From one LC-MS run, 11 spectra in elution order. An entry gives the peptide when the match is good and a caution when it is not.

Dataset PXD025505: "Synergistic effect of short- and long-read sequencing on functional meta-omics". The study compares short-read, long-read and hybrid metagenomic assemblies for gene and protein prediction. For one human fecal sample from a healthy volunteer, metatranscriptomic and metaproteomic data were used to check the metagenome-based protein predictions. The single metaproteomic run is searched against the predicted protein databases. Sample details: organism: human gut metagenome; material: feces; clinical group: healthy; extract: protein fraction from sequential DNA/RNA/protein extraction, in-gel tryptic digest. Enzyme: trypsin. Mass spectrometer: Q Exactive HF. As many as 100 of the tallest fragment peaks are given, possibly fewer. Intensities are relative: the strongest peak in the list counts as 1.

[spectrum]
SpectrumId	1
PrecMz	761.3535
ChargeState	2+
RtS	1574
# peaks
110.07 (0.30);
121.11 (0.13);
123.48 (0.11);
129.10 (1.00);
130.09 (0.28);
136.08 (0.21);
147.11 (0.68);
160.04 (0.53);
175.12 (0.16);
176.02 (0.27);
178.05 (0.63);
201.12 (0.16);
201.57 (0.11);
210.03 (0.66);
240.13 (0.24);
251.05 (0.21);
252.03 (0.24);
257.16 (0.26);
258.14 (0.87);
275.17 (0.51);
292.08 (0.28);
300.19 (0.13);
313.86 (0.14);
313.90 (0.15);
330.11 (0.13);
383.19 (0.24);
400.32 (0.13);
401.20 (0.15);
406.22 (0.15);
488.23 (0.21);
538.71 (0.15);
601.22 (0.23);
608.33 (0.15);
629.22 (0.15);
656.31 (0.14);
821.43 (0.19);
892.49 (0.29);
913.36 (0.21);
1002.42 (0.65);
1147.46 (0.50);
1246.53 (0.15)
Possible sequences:
1) MC[+57.0215]EAHGNLYAVQK with an M+1 precursor (prob. 99%)
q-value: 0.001 | Observed mass: 1520.692 Da (M+1 peak) | Order not fixed by the main ion series: M1-C2, E3-H5, G6-L8
Peak assignments: immonium H = 110.07, y1-H2O = 129.10, y1-NH3 = 130.09, immonium Y = 136.08, y1 = 147.11, y2-H2O = 257.16, y2-NH3 = 258.14, y2 = 275.17, b2 = 292.08, b9++ = 538.71, a5 = 601.22, y5 = 608.33, b5 = 629.22, y8 = 892.49, b8 = 913.36, b10 = 1147.46, b11 = 1246.53

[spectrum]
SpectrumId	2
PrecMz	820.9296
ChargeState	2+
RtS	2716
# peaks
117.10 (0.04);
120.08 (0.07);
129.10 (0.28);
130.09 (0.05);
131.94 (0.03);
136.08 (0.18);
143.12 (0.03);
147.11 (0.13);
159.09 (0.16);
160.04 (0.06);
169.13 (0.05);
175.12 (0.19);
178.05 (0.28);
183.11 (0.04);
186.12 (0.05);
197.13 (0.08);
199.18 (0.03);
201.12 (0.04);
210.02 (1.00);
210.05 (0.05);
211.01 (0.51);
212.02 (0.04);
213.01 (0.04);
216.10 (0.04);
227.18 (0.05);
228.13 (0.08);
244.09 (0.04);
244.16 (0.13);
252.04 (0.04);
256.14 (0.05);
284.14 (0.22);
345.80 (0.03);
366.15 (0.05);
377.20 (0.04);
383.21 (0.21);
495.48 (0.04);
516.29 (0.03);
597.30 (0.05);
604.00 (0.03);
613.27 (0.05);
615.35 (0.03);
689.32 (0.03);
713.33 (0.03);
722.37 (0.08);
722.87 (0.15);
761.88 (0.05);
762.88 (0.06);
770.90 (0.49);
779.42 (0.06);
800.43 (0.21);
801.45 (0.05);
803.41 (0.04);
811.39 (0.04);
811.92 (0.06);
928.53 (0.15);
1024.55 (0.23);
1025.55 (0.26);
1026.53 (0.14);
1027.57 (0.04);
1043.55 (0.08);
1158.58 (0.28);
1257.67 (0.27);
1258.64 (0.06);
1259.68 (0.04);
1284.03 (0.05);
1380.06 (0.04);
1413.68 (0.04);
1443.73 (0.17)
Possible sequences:
1) VPWVDDQGKVQVNR with an M+1 precursor (prob. 99%)
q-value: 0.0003 | Observed mass: 1639.845 Da (M+1 peak) | Order not fixed by the main ion series: Q7-K9, Q11-N13
Peak assignments: immonium W = 159.09, a2 = 169.13, y1 = 175.12, b2 = 197.13, b3 = 383.21, y4 = 516.29, b5 = 597.30, y5 = 615.35, y12++ = 722.37, y12++ M+1 = 722.87, y13-H2O++ = 761.88, y13++ = 770.90, precursor-NH3++ = 811.92, y8 = 928.53, y9-H2O = 1025.55, y9-NH3 = 1026.53, y9 = 1043.55, y10 = 1158.58, y11 = 1257.67, y12 = 1443.73

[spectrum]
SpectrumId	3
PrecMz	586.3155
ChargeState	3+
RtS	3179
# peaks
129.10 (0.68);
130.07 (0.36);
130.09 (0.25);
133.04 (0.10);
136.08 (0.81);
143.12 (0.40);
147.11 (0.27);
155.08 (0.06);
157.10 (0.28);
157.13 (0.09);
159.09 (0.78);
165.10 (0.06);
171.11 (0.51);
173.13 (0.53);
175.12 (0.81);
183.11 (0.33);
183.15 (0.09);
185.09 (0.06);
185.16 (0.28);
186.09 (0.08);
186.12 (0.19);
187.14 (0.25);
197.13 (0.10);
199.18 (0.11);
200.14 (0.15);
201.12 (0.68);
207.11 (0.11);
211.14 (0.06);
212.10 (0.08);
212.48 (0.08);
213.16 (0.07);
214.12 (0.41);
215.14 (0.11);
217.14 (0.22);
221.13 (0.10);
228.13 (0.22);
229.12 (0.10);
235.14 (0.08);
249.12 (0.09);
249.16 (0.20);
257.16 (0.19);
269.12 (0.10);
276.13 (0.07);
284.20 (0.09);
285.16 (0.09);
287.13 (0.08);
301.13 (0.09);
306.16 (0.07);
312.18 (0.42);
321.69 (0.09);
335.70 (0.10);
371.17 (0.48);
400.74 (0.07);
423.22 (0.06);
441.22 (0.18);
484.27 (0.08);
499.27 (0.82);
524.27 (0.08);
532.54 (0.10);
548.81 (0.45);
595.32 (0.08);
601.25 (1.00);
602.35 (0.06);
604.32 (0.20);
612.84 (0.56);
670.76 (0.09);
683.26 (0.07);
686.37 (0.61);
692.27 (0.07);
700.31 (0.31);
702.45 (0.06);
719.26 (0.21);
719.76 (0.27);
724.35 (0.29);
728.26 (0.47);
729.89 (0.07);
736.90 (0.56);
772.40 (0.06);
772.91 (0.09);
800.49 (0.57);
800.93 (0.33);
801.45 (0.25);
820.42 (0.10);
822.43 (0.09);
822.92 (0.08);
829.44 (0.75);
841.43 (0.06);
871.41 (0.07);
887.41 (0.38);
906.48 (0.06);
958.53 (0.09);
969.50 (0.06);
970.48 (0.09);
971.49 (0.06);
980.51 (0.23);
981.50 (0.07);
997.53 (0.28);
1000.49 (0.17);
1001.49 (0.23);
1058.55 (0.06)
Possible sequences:
1) VGGATFQVPTEIRPD[+14.0157]R (prob. 45%)
2) VGGATFQVPTEIR[+14.0157]PDR (prob. 30%)
3) VGGATFQVPTE[+14.0157]IRPDR (prob. 10%)
Observed mass: 1755.925 Da
Peak assignments under the best match: a2 = 129.10, b2 = 157.10, y1 = 175.12, int. GGA = 186.09, a3 = 186.12, b3 = 214.12, a4 = 257.16, b4 = 285.16, y2-NH3 = 287.13, y5++ = 335.70, y8++ = 499.27, y9++ = 548.81, y10-NH3++ = 604.32, y10++ = 612.84, y11++ = 686.37, y12++ = 736.90, y14++ = 800.93, y15-H2O++ = 820.42, y15++ = 829.44, y8-NH3 = 980.51, y8 = 997.53

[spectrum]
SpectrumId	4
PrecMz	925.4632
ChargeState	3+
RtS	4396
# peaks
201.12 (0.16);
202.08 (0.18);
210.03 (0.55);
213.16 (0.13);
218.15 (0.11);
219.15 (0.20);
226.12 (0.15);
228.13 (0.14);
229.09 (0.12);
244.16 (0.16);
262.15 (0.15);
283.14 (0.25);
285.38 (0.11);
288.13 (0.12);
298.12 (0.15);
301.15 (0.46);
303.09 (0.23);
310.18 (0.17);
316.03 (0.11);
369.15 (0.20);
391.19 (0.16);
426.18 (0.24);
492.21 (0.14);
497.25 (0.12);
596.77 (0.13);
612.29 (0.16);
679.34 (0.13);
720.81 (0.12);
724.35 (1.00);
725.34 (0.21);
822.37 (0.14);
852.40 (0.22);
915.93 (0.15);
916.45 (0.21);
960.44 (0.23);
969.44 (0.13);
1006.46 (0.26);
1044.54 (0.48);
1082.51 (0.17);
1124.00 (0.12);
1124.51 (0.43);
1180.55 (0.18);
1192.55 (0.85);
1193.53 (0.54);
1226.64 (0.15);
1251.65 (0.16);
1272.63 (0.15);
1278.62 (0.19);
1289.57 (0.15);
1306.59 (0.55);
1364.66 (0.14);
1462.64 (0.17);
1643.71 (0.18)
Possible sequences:
1) NSVILNNVYLGDNTHIENC[+57.0215]IVESR with an M+1 precursor (prob. 70%)
2) NSVILN[+0.9840]NVYLGDNTHIENC[+57.0215]IVESR (prob. 10%)
3) NSVILNN[+0.9840]VYLGDNTHIENC[+57.0215]IVESR (prob. 10%)
Observed mass: 2773.368 Da (M+1 peak)
Peak assignments under the best match: b2 = 202.08, y2 = 262.15, b3-H2O = 283.14, b3 = 301.15, y3 = 391.19, y11++ = 679.34, y14++ = 822.37, y16++ = 960.44, y8 = 1006.46, y19++ = 1124.00, y19++ M+1 = 1124.51, y20++ = 1180.55, y14 = 1643.71

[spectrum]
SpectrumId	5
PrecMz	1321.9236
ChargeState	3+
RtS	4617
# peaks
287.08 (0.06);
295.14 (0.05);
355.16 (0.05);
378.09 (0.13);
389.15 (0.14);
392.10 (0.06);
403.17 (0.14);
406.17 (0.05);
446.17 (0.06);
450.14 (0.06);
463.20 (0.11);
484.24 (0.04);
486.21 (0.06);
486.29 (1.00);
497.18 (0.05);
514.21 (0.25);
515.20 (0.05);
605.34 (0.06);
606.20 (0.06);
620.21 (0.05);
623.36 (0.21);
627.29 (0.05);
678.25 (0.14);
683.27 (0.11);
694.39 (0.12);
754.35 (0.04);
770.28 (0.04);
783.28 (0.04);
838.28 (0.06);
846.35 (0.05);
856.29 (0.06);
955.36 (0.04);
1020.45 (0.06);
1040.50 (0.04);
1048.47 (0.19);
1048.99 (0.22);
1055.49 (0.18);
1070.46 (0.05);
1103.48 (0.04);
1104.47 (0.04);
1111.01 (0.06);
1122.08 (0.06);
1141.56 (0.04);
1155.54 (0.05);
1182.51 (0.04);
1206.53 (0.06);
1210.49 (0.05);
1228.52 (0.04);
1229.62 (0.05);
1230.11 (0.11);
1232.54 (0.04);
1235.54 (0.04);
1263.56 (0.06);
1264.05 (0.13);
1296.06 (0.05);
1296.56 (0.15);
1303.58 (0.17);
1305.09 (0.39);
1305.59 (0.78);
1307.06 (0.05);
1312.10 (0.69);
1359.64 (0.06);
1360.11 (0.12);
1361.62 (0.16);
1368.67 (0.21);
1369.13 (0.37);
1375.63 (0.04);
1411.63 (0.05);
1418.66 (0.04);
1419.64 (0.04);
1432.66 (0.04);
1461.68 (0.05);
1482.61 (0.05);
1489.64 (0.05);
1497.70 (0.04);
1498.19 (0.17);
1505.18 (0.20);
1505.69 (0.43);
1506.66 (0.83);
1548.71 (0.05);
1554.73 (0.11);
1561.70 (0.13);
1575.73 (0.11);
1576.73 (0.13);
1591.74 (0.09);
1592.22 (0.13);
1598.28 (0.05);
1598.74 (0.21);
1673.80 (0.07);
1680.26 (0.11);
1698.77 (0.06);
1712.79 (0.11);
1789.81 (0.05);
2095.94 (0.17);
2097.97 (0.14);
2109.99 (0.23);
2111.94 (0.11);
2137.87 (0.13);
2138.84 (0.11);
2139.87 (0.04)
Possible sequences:
1) DLC[+57.0215]GC[+57.0215]YSVSSVLPGC[+57.0215]AQPWNHGETFTC[+71.0371]TAAHPELK (prob. 70%)
Observed mass: 3962.749 Da
Peak assignments: int. C[+57.0215]GC[+57.0215] = 378.09, b3 = 389.15, b4 = 446.17, y4 = 486.29, int. PGC[+57.0215]AQ = 514.21, y5-H2O = 605.34, b5 = 606.20, y5 = 623.36, y6 = 694.39, b7-H2O = 838.28, b7 = 856.29, b8 = 955.36, y9 = 1040.50, y18++ = 1055.49, y19-NH3++ = 1111.01, y10 = 1141.56, b11-H2O = 1210.49, b11 = 1228.52, y22++ = 1263.56, y22++ M+1 = 1264.05, y23-NH3++ = 1303.58, y23++ = 1312.10, y24-H2O++ = 1359.64, y24-NH3++ = 1360.11, y26++ = 1461.68, y27++ = 1505.18, y27++ M+1 = 1505.69, y28++ = 1554.73, y14 = 1575.73, y14 M+1 = 1576.73, y29++ = 1598.28, y15 = 1712.79, y18 = 2109.99, b19 = 2137.87

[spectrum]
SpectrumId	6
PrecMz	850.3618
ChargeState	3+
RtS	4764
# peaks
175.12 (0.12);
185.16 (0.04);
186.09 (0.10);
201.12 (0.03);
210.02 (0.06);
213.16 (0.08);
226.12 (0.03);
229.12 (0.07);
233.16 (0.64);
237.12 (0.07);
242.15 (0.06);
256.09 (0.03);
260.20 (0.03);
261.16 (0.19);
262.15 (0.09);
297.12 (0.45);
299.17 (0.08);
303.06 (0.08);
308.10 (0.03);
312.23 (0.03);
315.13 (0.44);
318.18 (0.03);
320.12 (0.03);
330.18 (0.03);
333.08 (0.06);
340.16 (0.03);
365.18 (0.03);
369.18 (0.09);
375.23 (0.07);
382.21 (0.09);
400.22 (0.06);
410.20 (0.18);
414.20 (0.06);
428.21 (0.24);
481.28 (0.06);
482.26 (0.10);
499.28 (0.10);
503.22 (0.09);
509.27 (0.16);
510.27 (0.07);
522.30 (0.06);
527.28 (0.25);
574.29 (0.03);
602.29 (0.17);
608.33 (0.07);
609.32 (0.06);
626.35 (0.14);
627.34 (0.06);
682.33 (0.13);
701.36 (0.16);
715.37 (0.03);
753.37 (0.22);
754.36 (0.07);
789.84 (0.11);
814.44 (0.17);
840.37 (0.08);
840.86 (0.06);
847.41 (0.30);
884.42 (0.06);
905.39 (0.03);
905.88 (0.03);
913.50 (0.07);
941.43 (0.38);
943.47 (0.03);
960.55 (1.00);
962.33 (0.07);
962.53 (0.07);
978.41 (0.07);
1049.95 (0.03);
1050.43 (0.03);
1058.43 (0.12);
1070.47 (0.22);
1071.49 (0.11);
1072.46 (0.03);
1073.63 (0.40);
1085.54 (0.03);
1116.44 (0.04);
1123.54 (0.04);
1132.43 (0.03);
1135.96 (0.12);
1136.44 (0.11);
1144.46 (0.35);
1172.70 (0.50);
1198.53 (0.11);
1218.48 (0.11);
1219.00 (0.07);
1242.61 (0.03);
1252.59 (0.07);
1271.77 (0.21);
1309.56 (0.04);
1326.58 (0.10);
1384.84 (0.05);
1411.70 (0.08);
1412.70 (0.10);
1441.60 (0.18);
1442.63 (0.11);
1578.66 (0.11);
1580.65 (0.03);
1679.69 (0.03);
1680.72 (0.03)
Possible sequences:
1) LFGDC[+57.0215]FETHDQQEGMAC[+57.0215]FLSR with an M+1 precursor (prob. 90%)
Observed mass: 2548.064 Da (M+1 peak) | Order not fixed by the main ion series: L1-F2, F6-E7
Peak assignments: y1 = 175.12, a2 = 233.16, b2 = 261.16, y2 = 262.15, int. QEG-H2O = 297.12, int. QEG = 315.13, b3 = 318.18, int. FGD = 320.12, int. GDC[+57.0215] = 333.08, y3 = 375.23, y4 = 522.30, y5 = 682.33, y6 = 753.37, y13++ = 789.84, y14++ = 840.37, y7 = 884.42, y8 = 941.43, y16++ = 978.41, y17++ = 1058.43, y9 = 1070.47, y19-NH3++ = 1135.96, y19++ = 1144.46, y10 = 1198.53, y11-NH3 = 1309.56, y11 = 1326.58, y12 = 1441.60, y13 = 1578.66, y14 = 1679.69

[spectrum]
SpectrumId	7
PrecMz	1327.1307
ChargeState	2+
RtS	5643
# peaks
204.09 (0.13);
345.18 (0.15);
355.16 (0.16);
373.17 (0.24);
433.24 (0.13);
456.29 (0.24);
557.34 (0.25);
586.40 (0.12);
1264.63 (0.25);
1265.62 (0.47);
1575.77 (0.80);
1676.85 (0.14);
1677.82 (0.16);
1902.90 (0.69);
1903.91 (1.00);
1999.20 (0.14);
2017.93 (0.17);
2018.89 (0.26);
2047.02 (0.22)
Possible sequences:
1) SDGLYVDPETPVDGLC[+57.0215]TFETPALR with an M+1 precursor (prob. 90%)
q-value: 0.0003 | Observed mass: 2652.247 Da (M+1 peak) | Order not fixed by the main ion series: S1-L4, Y5-V6, P8-E9, P11-D13, G14-E19, P21-R24
Peak assignments: a4 = 345.18, b4-H2O = 355.16, b4 = 373.17, int. GLYV = 433.24, y4 = 456.29, y5 = 557.34, y11 = 1264.63, y14 = 1575.77, y15 = 1676.85, y17 = 1902.90, y17 M+1 = 1903.91, y18 = 2017.93

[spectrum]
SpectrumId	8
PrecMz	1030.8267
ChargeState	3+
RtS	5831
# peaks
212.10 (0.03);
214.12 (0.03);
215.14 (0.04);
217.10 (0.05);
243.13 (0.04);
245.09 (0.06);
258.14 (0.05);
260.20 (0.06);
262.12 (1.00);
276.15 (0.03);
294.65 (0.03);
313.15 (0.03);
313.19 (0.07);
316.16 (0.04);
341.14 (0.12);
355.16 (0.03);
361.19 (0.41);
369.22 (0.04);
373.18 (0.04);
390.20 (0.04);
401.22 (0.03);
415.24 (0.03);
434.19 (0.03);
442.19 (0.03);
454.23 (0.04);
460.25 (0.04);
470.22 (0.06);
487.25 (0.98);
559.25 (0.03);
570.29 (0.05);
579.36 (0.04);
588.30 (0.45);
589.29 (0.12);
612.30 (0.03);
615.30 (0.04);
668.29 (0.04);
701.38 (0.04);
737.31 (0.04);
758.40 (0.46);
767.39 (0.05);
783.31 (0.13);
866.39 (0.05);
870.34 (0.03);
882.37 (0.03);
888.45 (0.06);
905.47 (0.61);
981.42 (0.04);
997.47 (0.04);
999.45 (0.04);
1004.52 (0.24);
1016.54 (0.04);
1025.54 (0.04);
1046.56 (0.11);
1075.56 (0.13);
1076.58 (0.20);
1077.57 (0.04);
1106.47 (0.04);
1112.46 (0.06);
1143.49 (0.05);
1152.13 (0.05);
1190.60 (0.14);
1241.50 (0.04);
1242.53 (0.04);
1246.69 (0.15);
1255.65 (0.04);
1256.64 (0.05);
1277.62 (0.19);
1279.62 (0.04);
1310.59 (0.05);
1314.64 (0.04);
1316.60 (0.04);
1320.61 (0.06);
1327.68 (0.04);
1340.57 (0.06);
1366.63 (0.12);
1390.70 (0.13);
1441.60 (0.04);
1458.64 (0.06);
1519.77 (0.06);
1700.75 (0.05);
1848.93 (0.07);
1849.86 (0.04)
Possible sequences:
1) FNVVDMN[+0.9840]GQHVSEIELSDAVFGITPNEK (prob. 85%)
2) FNVVDMNGQ[+0.9840]HVSEIELSDAVFGITPNEK (prob. 5%)
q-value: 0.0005 | Observed mass: 3089.458 Da | Order not fixed by the main ion series: F1-N2, D5-H10, S12-E13, E27-K28
Peak assignments under the best match: int. PN = 212.10, int. NV = 214.12, int. IT = 215.14, int. EI = 243.13, b2-NH3 = 245.09, y2-H2O = 258.14, b2 = 262.12, y2 = 276.15, int. TPN = 313.15, int. NVV = 313.19, int. PNE = 341.14, b3 = 361.19, y3-NH3 = 373.18, y3 = 390.20, int. TPNE = 442.19, b4 = 460.25, y4-NH3 = 470.22, y4 = 487.25, y5-H2O = 570.29, y5 = 588.30, y6 = 701.38, y7 = 758.40, y8-NH3 = 888.45, y8 = 905.47, b18-H2O++ = 999.45, y9 = 1004.52, y10 = 1075.56, b10 = 1143.49, y11 = 1190.60, y12 = 1277.62, y13 = 1390.70, b13-NH3 = 1441.60, b13 = 1458.64, y14 = 1519.77, b15 = 1700.75, y17 = 1848.93

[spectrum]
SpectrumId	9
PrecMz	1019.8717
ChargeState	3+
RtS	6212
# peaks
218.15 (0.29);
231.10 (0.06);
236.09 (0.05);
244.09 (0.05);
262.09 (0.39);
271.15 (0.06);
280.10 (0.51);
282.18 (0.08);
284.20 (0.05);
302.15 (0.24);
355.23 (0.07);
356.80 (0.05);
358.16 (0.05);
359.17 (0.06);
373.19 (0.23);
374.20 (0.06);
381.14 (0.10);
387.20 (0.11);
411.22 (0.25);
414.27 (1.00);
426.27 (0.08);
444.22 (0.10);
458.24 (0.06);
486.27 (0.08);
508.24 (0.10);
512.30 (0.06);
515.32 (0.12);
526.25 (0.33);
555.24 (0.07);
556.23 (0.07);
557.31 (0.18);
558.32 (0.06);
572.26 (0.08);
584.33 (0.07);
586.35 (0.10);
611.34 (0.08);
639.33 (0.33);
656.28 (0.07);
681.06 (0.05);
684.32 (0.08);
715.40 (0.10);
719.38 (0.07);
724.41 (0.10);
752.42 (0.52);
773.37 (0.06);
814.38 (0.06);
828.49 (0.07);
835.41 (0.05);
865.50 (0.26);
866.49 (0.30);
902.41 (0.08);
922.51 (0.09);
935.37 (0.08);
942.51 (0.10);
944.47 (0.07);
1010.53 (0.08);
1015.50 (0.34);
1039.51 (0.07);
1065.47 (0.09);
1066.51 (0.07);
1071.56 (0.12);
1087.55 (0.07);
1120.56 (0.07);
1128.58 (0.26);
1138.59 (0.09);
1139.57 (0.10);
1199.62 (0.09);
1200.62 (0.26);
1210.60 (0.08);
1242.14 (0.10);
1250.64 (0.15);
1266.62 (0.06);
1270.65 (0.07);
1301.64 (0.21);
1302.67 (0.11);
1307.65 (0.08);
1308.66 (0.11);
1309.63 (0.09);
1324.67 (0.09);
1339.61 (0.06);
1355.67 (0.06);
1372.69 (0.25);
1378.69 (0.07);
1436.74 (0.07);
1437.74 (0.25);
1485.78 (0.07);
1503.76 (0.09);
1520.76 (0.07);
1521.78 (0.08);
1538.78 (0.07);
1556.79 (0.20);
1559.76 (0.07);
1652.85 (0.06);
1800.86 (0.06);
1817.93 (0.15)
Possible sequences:
1) MAVALAPEDVDKFIAIATEENLEATPVAK with an M+1 precursor (prob. 99%)
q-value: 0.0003 | Observed mass: 3056.593 Da (M+1 peak) | Order not fixed by the main ion series: M1-V3, P7-I14, P26-V27, A28-K29
Peak assignments: y2 = 218.15, int. LAP = 282.18, int. VAL = 284.20, b3 = 302.15, int. AVAL = 355.23, b4 = 373.19, int. LAPE = 411.22, y4 = 414.27, b5 = 486.27, y5 = 515.32, b6 = 557.31, y6 = 586.35, y7 = 715.40, y8 = 828.49, y9 = 942.51, y10 = 1071.56, y21-H2O++ = 1128.58, y11 = 1200.62, y23-NH3++ = 1242.14, y23++ = 1250.64, y12 = 1301.64, y13-NH3 = 1355.67, y13 = 1372.69, y14 = 1485.78, y15-H2O = 1538.78, y15 = 1556.79, y16-NH3 = 1652.85

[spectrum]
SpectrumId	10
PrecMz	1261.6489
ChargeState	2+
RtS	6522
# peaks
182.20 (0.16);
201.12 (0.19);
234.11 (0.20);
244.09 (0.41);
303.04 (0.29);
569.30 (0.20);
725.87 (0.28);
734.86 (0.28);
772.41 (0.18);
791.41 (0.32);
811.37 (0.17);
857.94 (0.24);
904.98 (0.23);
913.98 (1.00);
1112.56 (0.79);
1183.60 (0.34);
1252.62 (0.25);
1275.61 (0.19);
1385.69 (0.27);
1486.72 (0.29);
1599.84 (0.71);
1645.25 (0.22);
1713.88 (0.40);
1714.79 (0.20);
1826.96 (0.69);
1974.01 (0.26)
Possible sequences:
1) DRPSLGPFLEATTTLNLFTVDQS (prob. 90%)
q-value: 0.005 | Observed mass: 2521.283 Da | Order not fixed by the main ion series: D1-L5, G6-E10, T19-D21, Q22-S23
Peak assignments: int. SL = 201.12, y2 = 234.11, int. DQ = 244.09, b5 = 569.30, b14-H2O++ = 734.86, y7-H2O = 791.41, b17-H2O++ = 904.98, b17++ = 913.98, b10 = 1112.56, b11 = 1183.60, precursor-H2O++ = 1252.62, b13 = 1385.69, b14 = 1486.72, b15 = 1599.84, b16 = 1713.88, b17 = 1826.96, b18 = 1974.01

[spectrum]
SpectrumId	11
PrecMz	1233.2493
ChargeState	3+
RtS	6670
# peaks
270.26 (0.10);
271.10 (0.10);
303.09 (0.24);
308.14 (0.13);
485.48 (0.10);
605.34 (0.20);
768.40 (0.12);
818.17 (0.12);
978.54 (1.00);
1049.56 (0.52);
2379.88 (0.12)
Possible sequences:
1) FDSNSLSNN[+0.9840]GTSSSTGNIWAFVTQMAPIYPAYVR with an M+1 precursor (prob. 35%)
2) FDSNSLSNNGTSSSTGN[+0.9840]IWAFVTQMAPIYPAYVR with an M+1 precursor (prob. 5%)
3) FDSN[+0.9840]SLSNNGTSSSTGNIWAFVTQMAPIYPAYVR with an M+1 precursor (prob. 5%)
4) FDSNSLSN[+0.9840]NGTSSSTGNIWAFVTQMAPIYPAYVR with an M+1 precursor (prob. 5%)
Observed mass: 3696.726 Da (M+1 peak)
Peak assignments under the best match: y5 = 605.34, y6 = 768.40, y8 = 978.54, y9 = 1049.56